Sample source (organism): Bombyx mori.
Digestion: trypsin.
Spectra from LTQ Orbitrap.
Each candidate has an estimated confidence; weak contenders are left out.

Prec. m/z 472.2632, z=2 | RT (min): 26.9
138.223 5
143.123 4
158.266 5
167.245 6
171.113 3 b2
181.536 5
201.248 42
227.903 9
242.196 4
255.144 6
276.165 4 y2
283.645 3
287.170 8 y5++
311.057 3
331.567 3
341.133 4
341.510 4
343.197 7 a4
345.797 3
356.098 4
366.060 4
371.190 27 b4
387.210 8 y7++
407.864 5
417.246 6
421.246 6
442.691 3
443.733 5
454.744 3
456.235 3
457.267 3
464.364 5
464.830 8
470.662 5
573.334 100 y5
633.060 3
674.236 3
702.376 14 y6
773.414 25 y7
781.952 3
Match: GLAEPSITR, 0.95
Modifications: none; Elemental formula: C40H70N12O14; Precursor mass error: -1.7 ppm; Explained intensity: 52%; Bonds covered: 4 of 8; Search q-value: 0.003; Neutral mass: 942.512 Da; Specificity: one end was not made by the enzyme; Residues whose order the peaks leave open: G1-L2, P5-I7, T8-R9